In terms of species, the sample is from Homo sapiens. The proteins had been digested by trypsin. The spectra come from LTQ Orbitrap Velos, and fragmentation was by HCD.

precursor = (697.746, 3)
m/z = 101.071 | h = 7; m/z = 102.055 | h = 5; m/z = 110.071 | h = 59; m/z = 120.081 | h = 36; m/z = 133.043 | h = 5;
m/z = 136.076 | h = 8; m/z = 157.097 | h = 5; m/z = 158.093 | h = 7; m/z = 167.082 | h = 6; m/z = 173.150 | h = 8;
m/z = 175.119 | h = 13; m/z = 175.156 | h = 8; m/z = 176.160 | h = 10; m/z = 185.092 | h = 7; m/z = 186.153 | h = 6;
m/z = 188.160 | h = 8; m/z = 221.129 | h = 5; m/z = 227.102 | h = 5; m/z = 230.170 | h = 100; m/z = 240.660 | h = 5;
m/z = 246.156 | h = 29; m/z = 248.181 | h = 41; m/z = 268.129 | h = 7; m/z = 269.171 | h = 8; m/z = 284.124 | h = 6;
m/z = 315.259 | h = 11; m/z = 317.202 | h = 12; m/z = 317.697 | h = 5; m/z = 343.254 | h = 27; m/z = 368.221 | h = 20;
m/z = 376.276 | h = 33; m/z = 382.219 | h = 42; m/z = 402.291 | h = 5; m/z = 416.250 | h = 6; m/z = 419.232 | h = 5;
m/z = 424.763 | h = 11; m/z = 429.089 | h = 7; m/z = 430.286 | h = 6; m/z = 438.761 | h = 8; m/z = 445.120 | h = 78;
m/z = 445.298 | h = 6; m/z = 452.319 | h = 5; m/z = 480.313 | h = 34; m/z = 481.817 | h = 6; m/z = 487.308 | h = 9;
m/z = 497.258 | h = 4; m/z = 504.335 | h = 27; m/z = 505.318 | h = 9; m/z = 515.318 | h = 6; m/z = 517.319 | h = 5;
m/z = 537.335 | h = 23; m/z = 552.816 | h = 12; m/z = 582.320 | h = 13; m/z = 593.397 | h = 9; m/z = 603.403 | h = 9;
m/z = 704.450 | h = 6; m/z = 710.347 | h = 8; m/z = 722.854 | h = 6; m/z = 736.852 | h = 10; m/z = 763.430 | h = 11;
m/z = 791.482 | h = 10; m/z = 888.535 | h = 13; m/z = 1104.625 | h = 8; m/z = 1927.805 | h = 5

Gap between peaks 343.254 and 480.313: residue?
The two peaks differ by 137.059; this matches histidine (H), residue mass 137.059.

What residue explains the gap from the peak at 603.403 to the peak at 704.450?
Observed 101.047, residue mass 101.048, matched to threonine (T).

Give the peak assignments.
* 376.276 = y1 +K[TMT6plex]
* 504.335 = y2 +Q
* 603.403 = y3 +V
* 704.450 = y4 +T
* 791.482 = y5 +S
* 888.535 = y6 +P
* 343.254 = b1 +[TMT6plex]-L
* 480.313 = b2 +H
* 240.660 = b2^2
* 537.335 = b3 +G
* 269.171 = b3^2
* 317.697 = b4^2 +P
* 763.430 = b5 +E
* 382.219 = b5^2
* 438.761 = b6^2 +I
* 1104.625 = b8 +LD
* 552.816 = b8^2
* 487.308 = y2-NH3
* 315.259 = a1
* 452.319 = a2
* 284.124 = int GPE
* 101.071 = Imm-Q
* 102.055 = Imm-E
* 110.071 = Imm-H
* 230.170 = tag ion

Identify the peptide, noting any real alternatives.
[TMT6plex]-LHGPEILDVPSTVQK[TMT6plex], very high, 99%

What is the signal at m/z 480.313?
Assignment for m/z 480.313: b2, i.e. the first 2 residues (LH), charge 1+.

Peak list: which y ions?
y1, y2, y3, y4, y5 and y6.

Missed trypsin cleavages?
None present.